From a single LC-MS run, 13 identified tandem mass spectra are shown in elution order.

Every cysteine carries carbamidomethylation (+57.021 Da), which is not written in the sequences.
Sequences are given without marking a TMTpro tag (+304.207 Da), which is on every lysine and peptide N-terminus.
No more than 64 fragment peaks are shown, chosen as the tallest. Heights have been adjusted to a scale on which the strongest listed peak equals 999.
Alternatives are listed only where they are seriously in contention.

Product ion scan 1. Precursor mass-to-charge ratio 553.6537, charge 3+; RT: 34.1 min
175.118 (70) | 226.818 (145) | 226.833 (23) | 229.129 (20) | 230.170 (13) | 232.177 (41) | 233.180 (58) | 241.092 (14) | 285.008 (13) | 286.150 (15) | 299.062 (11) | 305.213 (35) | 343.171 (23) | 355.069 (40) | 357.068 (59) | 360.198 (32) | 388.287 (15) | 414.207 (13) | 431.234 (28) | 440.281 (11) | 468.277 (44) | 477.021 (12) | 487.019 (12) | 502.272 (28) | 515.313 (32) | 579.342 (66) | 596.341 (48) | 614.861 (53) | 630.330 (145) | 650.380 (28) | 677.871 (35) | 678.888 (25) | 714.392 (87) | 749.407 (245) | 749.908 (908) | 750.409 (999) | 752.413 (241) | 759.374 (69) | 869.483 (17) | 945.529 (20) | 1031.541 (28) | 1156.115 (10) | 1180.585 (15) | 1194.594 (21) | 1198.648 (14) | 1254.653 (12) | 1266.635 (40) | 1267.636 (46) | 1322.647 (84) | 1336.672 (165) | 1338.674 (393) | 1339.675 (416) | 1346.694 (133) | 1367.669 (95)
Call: YKEGAAAGGAR
Assignment confidence: highly likely
Formula: C60[13C]14H121N17[15N]4O21 | Intensity explained: 15% | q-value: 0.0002 | Measured neutral mass: 1657.939 Da
Ion assignments: 175.118 y1, 360.198 y4, 431.234 y5, 502.272 y6, 630.330 y8, 759.374 y9, 596.341 y10^2+, 468.277 b1, 515.313 b3^2+, 579.342 b5^2+, 614.861 b6^2+, 650.380 b7^2+, 678.888 b8^2+, 229.129 y2-17, 286.150 y3-17, 343.171 y4-17, 414.207 y5-17, 440.281 a1, 305.213 tag ion

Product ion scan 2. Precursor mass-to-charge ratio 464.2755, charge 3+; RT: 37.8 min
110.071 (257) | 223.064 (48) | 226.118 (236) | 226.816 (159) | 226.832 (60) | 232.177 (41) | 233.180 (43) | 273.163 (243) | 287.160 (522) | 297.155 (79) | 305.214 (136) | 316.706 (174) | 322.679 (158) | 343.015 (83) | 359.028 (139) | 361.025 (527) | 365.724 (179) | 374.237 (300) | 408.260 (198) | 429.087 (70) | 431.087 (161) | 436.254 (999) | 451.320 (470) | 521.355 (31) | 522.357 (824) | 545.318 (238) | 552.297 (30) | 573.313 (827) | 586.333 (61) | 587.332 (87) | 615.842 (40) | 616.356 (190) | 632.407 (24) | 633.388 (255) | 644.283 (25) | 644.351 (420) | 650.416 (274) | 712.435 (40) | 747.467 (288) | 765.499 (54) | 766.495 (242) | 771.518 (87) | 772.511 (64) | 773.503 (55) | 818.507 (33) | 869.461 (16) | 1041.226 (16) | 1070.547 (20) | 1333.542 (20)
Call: MHAPQAK
Assignment confidence: almost certain
Formula: C49[13C]14H105N13[15N]4O15S | Intensity explained: 73% | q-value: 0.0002 | Measured neutral mass: 1389.805 Da
Ion assignments: 451.320 y1, 522.357 y2, 650.416 y3, 747.467 y4, 374.237 y4^2+, 818.507 y5, 436.254 b1, 573.313 b2, 287.160 b2^2+, 644.351 b3, 322.679 b3^2+, 869.461 b5, 632.407 y3-18, 633.388 y3-17, 365.724 y4-17^2+, 408.260 a1, 545.318 a2, 616.356 a3, 226.118 PQ internal, 297.155 APQ internal, 110.071 immonium H, 305.214 tag ion

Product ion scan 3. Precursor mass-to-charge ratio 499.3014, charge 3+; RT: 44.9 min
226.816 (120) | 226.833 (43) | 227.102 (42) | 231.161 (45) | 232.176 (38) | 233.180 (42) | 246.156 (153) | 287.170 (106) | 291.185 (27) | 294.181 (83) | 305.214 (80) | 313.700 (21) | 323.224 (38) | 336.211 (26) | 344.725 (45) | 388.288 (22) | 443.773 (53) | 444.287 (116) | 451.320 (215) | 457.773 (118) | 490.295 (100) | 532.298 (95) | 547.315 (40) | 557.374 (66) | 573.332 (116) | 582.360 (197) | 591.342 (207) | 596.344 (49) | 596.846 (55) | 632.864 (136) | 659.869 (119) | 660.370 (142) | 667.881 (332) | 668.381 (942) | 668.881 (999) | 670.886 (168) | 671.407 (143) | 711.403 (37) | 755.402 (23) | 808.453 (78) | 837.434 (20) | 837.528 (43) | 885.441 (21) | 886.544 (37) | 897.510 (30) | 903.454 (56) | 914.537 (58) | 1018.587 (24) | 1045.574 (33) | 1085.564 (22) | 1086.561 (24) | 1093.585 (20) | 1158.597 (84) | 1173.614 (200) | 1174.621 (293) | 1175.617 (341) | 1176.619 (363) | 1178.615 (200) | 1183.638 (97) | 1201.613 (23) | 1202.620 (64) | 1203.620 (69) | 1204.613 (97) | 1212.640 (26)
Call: RINPEMK
Assignment confidence: highly likely
Formula: C53[13C]14H116N14[15N]4O17S | Intensity explained: 14% | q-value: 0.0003 | Measured neutral mass: 1494.882 Da
Ion assignments: 451.320 y1, 582.360 y2, 711.403 y3, 808.453 y4, 231.161 b1^2+, 344.725 b3^2+, 914.537 b5, 457.773 b5^2+, 1045.574 b6, 557.374 b2-17, 336.211 b3-17^2+, 897.510 b5-17, 886.544 a5, 305.214 tag ion

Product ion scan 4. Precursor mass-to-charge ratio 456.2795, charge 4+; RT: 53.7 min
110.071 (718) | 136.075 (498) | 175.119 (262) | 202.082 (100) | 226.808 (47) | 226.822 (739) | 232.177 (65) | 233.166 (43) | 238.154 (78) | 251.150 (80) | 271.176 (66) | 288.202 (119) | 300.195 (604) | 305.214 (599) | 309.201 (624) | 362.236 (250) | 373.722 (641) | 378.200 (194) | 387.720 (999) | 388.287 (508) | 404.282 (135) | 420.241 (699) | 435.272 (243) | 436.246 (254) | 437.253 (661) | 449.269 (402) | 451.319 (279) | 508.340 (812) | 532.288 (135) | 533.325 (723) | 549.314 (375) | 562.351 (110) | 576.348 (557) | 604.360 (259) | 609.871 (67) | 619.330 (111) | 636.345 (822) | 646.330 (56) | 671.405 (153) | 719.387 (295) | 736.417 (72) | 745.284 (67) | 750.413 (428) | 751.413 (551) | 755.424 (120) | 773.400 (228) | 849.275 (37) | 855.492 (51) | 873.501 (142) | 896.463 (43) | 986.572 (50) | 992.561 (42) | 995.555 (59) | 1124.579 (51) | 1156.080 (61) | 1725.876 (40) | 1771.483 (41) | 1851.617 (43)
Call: DLADKYGK
Assignment confidence: almost certain
Formula: C64[13C]21H139N13[15N]6O23 | Intensity explained: 30% | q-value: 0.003 | Measured neutral mass: 1821.089 Da
Ion assignments: 451.319 y1, 508.340 y2, 671.405 y3, 609.871 y5^2+, 420.241 b1, 533.325 b2, 604.360 b3, 719.387 b4, 576.348 b5^2+, 136.075 immonium Y, 305.214 tag ion

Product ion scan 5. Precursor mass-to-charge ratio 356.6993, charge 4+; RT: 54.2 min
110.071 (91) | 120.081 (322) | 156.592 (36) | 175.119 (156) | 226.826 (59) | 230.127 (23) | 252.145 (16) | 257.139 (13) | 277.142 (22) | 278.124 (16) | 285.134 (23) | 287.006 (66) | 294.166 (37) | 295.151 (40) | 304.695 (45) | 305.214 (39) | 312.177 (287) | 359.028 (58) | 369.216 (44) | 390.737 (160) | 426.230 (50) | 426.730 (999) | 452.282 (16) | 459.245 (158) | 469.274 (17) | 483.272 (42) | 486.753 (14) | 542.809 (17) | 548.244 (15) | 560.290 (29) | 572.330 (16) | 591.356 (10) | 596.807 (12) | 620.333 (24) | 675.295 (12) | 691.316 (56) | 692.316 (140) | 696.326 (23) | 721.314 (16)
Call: FREDLFHR
Assignment confidence: almost certain
Formula: C59[13C]7H99N17[15N]2O16 | Intensity explained: 75% | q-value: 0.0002 | Measured neutral mass: 1422.768 Da
Ion assignments: 175.119 y1, 312.177 y2, 156.592 y2^2+, 459.245 y3, 230.127 y3^2+, 572.330 y4, 486.753 y7^2+, 452.282 b1, 304.695 b2^2+, 369.216 b3^2+, 426.730 b4^2+, 483.272 b5^2+, 294.166 y2-18, 295.151 y2-17, 591.356 b2-17, 257.139 FH-28 internal, 285.134 FH internal, 110.071 immonium H, 120.081 immonium F, 305.214 tag ion

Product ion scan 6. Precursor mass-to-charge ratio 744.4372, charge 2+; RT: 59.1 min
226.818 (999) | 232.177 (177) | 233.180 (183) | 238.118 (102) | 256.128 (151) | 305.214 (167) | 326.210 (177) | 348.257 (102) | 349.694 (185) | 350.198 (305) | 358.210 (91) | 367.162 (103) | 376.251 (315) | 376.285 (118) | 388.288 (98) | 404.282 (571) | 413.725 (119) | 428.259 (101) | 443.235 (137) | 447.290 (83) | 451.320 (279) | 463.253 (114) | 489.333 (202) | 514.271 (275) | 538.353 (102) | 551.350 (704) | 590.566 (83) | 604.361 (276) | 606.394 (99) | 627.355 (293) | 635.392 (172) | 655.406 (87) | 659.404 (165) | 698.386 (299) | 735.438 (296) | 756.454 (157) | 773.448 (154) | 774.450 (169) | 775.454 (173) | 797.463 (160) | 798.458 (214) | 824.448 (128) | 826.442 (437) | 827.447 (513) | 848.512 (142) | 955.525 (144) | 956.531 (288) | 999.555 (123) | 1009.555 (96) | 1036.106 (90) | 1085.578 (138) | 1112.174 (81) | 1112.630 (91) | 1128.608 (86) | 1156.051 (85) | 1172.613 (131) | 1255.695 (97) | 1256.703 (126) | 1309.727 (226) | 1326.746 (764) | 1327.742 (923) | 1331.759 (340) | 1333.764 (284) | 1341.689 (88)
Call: ALDQTGFK
Assignment confidence: highly likely
Formula: C55[13C]14H112N12[15N]4O19 | Intensity explained: 15% | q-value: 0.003 | Measured neutral mass: 1486.860 Da
Ion assignments: 451.320 y1, 655.406 y3, 756.454 y4, 999.555 y6, 1112.630 y7, 376.251 b1, 489.333 b2, 604.361 b3, 348.257 a1, 735.438 parent-18^2+, 305.214 tag ion

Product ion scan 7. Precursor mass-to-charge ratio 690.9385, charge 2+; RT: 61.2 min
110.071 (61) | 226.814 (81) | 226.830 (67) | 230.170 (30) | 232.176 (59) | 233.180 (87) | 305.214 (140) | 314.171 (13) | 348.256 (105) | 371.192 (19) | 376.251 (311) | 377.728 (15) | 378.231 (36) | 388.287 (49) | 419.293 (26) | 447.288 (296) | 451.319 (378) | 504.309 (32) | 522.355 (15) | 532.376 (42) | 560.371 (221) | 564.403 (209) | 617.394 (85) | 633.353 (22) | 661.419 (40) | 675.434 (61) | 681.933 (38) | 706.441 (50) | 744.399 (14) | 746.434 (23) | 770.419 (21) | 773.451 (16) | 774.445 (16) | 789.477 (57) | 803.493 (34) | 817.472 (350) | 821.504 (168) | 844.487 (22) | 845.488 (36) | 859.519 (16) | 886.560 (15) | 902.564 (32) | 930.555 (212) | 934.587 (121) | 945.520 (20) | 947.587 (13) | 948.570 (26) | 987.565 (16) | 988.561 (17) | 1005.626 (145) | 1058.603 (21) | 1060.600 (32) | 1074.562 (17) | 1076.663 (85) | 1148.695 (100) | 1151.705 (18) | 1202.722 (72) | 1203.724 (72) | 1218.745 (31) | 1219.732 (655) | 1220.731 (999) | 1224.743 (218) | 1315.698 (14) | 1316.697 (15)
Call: AALEQLK
Assignment confidence: highly likely
Formula: C50[13C]14H111N11[15N]4O17 | Intensity explained: 47% | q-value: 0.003 | Measured neutral mass: 1379.862 Da
Ion assignments: 451.319 y1, 564.403 y2, 821.504 y4, 934.587 y5, 1005.626 y6, 376.251 b1, 447.288 b2, 560.371 b3, 817.472 b5, 930.555 b6, 675.434 y3-17, 803.493 y4-18, 348.256 a1, 419.293 a2, 532.376 a3, 789.477 a5, 902.564 a6, 681.933 parent-18^2+, 314.171 ALE internal, 371.192 LEQ internal, 305.214 tag ion

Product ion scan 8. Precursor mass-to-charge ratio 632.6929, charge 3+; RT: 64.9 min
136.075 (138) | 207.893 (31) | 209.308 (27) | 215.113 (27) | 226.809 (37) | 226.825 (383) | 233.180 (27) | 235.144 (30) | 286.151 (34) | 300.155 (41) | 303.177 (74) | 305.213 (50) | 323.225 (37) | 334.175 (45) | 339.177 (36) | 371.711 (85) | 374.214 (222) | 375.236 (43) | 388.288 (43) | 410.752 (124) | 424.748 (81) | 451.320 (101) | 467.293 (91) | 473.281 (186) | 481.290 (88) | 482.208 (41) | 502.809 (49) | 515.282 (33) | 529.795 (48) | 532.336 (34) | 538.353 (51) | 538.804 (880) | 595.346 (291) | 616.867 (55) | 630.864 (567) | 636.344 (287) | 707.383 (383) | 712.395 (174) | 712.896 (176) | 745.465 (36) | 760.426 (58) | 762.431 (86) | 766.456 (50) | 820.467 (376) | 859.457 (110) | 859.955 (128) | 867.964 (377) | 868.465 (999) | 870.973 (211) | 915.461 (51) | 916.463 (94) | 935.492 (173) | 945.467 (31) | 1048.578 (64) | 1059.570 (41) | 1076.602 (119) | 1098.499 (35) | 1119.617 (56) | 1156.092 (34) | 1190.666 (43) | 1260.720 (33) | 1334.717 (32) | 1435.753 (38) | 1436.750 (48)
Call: RTGSAALDLAYVAAGR
Assignment confidence: almost certain
Formula: C76[13C]7H139N23[15N]2O25 | Intensity explained: 57% | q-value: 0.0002 | Measured neutral mass: 1895.057 Da
Ion assignments: 303.177 y3, 374.214 y4, 473.281 y5, 636.344 y6, 707.383 y7, 820.467 y8, 935.492 y9, 1048.578 y10, 1119.617 y11, 1435.753 y15, 424.748 b6^2+, 481.290 b7^2+, 1076.602 b8, 538.804 b8^2+, 595.346 b9^2+, 1260.720 b10, 630.864 b10^2+, 712.395 b11^2+, 215.113 y2-17, 286.151 y3-17, 760.426 b5-17, 1059.570 b8-17, 529.795 b8-18^2+, 300.155 ALD internal, 334.175 AYV internal, 136.075 immonium Y, 305.213 tag ion, 712.896 b11^2+ M+1, 1436.750 y15 M+1

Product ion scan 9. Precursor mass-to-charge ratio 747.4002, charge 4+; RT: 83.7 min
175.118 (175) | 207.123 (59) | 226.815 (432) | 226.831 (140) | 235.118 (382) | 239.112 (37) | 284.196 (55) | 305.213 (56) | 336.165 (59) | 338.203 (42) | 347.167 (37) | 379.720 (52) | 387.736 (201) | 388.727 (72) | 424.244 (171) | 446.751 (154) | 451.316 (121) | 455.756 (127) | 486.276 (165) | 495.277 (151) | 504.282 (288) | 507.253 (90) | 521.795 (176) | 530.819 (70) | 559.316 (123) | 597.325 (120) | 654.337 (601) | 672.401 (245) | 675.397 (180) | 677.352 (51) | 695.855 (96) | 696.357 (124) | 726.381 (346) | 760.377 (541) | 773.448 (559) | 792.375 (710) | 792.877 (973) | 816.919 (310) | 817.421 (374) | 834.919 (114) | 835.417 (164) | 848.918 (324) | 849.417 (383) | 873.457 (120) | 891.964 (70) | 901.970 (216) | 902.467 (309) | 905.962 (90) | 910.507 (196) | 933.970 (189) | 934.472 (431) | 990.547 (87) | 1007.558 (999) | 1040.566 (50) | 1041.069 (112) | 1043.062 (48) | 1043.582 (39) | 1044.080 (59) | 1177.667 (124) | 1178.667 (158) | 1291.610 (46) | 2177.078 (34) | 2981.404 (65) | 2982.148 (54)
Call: ERPGVMFADM[+15.9949]ELIGIPHTIVLGDR
Assignment confidence: highly likely
Formula: C126[13C]7H217N33[15N]2O38S2 | Intensity explained: 51% | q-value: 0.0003 | Measured neutral mass: 2985.572 Da
Ion assignments: 175.118 y1, 347.167 y3, 559.316 y5, 672.401 y6, 773.448 y7, 910.507 y8, 455.756 y8^2+, 1007.558 y9, 504.282 y9^2+, 1177.667 y11, 654.337 b9^2+, 792.375 b11^2+, 848.918 b12^2+, 933.970 b14^2+, 446.751 y8-18^2+, 495.277 y9-18^2+, 284.196 LIG internal, 336.165 PHT internal, 305.213 tag ion, 792.877 b11^2+ M+1, 849.417 b12^2+ M+1, 1178.667 y11 M+1

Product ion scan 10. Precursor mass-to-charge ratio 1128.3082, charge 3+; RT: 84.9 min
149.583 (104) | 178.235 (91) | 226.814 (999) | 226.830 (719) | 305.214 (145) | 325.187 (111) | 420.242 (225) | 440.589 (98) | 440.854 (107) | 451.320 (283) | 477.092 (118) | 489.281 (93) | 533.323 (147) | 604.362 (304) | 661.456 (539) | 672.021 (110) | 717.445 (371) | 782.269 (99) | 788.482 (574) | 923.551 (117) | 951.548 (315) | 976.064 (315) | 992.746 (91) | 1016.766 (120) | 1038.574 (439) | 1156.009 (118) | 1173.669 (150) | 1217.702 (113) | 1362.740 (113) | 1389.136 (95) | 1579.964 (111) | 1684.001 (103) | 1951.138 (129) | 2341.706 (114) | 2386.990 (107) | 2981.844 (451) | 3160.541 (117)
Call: DLALAYSPGVAAPCLEIEKDPLK
Assignment confidence: almost certain
Formula: C135[13C]21H255N29[15N]6O44S | Intensity explained: 45% | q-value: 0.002 | Measured neutral mass: 3381.903 Da
Ion assignments: 451.320 y1, 661.456 y3, 1579.964 y8, 420.242 b1, 533.323 b2, 604.362 b3, 717.445 b4, 788.482 b5, 951.548 b6, 1038.574 b7, 1362.740 b11, 923.551 a6, 325.187 PGVA internal, 305.214 tag ion

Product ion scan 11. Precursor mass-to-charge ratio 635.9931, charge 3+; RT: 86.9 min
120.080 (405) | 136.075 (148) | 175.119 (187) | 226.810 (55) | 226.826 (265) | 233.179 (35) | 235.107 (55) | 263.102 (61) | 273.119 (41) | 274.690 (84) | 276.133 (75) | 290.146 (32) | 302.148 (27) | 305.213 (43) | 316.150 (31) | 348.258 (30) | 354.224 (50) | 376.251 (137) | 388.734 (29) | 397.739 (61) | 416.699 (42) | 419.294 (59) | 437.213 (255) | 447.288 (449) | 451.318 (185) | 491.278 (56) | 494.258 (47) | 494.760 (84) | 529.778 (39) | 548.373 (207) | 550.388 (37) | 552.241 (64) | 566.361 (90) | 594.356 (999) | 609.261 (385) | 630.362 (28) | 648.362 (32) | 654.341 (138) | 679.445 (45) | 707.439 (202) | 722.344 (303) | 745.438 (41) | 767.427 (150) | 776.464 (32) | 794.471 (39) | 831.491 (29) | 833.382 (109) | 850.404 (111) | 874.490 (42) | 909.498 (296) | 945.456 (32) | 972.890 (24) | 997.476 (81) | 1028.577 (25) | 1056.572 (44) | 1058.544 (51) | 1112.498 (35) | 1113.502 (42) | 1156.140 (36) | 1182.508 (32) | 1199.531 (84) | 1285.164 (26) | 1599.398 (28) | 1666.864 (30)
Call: AAFISDFQLGDFDR
Assignment confidence: almost certain
Formula: C81[13C]7H129N19[15N]2O26 | Intensity explained: 70% | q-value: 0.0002 | Measured neutral mass: 1904.957 Da
Ion assignments: 175.119 y1, 290.146 y2, 437.213 y3, 552.241 y4, 609.261 y5, 722.344 y6, 850.404 y7, 997.476 y8, 1112.498 y9, 1199.531 y10, 376.251 b1, 447.288 b2, 594.356 b3, 707.439 b4, 794.471 b5, 909.498 b6, 1056.572 b7, 273.119 y2-17, 833.382 y7-17, 416.699 y7-18^2+, 1182.508 y10-17, 776.464 b5-18, 348.258 a1, 419.294 a2, 566.361 a3, 679.445 a4, 1028.577 a7, 235.107 DF-28 internal, 263.102 DF internal, 276.133 FQ internal, 316.150 ISD internal, 120.080 immonium F, 305.213 tag ion, 1113.502 y9 M+1

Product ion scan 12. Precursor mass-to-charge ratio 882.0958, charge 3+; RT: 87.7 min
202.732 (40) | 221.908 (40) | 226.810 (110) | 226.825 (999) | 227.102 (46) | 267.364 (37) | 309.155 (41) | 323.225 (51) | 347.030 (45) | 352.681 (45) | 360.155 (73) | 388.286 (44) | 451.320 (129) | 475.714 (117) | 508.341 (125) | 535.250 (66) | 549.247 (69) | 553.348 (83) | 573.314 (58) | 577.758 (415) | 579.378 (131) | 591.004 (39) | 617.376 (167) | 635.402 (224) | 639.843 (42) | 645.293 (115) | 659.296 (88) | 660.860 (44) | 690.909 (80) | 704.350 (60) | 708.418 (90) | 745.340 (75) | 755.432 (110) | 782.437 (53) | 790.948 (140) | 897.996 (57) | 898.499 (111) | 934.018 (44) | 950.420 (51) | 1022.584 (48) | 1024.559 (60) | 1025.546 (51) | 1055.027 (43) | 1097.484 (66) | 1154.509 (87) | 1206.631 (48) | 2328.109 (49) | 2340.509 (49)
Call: HMMMDFGYLEETFEAGK
Assignment confidence: almost certain
Formula: C106[13C]14H180N22[15N]4O34S3 | Intensity explained: 32% | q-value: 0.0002 | Measured neutral mass: 2643.266 Da
Ion assignments: 451.320 y1, 508.341 y2, 579.378 y3, 708.418 y4, 573.314 b2, 704.350 b3, 352.681 b3^2+, 950.420 b5, 475.714 b5^2+, 1097.484 b6, 549.247 b6^2+, 1154.509 b7, 577.758 b7^2+, 659.296 b8^2+

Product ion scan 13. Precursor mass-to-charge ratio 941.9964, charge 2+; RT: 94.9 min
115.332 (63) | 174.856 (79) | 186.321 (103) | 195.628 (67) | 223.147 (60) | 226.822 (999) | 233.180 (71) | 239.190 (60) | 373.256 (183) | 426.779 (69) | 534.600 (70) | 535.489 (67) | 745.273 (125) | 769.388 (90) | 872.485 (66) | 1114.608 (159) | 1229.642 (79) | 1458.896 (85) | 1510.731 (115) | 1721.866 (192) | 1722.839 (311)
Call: WYDLEEALADVVR
Assignment confidence: highly likely
Formula: C80[13C]7H132N18[15N]2O26 | Intensity explained: 22% | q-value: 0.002 | Measured neutral mass: 1881.978 Da
Ion assignments: 373.256 y3, 872.485 y8, 1114.608 y10, 1229.642 y11, 769.388 b3, 1510.731 b10

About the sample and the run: Digest: trypsin. MS instrument: Orbitrap Fusion Lumos.